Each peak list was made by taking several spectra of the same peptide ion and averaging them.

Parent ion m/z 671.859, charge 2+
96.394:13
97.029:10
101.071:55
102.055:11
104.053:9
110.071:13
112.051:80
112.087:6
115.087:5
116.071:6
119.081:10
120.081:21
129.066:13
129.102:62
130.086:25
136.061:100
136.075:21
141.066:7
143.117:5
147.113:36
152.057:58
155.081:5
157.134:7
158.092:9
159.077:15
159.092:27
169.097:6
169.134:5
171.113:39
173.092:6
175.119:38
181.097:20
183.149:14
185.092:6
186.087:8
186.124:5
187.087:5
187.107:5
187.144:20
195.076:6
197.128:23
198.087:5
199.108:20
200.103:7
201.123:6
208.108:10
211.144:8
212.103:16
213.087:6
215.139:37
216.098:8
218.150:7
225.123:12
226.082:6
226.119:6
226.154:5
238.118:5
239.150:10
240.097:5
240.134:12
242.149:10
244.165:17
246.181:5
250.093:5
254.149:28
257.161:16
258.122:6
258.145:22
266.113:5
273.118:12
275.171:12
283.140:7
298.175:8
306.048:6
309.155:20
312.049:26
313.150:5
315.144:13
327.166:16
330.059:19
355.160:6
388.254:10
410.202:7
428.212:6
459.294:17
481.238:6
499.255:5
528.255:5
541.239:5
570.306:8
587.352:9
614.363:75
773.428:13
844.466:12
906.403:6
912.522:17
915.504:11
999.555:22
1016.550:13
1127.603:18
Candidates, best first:
1. PTQTAAWQALQK [0.99]
Mods: none; Chemical formula: C60H95N17O18; Theoretical neutral mass: 1341.7041 Da; Share of listed intensity explained: 31%; Bonds covered: 10 of 11; Protein: Glucose-6-phosphate isomerase (pgi, P0A6T1); Protein's organism: Escherichia coli
Identified fragments:
y1-H2O 129.102
Imm-Q 101.071
a2 171.113
y1 147.113
Imm-W 159.092
y1-NH3 130.086
y2-NH3 258.145
b3-H2O 309.155
b2-H2O 181.097
b2 199.108
y4 459.294
b3 327.166
y2-H2O 257.161
y9 1016.550
y6 773.428
y7 844.466
y2 275.171
y8 915.504
y3 388.254
y5 587.352
b4-H2O 410.202
b4 428.212
b5-H2O 481.238
b5 499.255

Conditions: The sample originates from Escherichia coli. Fragmented using HCD.